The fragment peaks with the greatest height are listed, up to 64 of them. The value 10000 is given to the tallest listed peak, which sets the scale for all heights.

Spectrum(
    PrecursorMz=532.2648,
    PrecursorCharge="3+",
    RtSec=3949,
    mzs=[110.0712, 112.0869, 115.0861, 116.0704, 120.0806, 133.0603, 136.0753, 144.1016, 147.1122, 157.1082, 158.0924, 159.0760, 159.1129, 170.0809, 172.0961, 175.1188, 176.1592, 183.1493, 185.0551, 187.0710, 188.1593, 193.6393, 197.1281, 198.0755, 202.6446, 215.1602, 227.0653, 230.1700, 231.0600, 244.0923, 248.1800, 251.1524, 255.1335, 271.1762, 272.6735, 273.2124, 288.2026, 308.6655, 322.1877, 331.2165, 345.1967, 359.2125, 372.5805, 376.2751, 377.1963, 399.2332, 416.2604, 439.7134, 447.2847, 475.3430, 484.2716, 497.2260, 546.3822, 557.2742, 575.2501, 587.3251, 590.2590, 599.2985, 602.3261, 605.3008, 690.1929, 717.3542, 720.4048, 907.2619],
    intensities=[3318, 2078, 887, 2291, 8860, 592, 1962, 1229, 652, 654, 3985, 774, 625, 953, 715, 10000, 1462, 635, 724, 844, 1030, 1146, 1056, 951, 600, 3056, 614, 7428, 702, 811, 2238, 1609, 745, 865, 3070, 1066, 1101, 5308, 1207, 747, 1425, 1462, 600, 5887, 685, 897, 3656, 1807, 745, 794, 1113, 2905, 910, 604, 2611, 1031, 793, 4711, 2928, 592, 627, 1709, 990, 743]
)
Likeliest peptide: [TMT6plex]-RDDFDDADQLR (0.90)
PTMs: a TMT 6/10/11-plex tag on the N-terminus | Calculated monoisotopic mass: 1593.7586 Da | Mass error: +8.7 ppm | Intensity explained: 56% | Species: Homo sapiens | Measured neutral mass: 1593.773 Da | Residues whose order the peaks leave open: F4-D5, A7-D8
Explained peaks:
175.1188  y1
288.2026  y2
416.2604  y3
602.3261  y5
717.3542  y6
193.6393  b1^2
251.1524  b2^2
308.6655  b3^2
439.7134  b5^2
497.2260  b6^2
590.2590  b8^2
157.1082  y1-H2O
158.0924  y1-NH3
271.1762  y2-NH3
399.2332  y3-NH3
484.2716  b2-NH3
599.2985  b3-NH3
159.0760  internal DA-CO
187.0710  internal DA
231.0600  internal DD
244.0923  internal DQ
112.0869  imm R-NH3
120.0806  imm F
230.1700  intact tag

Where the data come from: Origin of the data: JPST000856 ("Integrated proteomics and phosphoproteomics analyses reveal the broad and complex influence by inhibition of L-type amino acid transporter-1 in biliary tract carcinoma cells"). Species sampled: Homo sapiens. Digestion enzyme: trypsin. Instrument for these spectra: Q Exactive.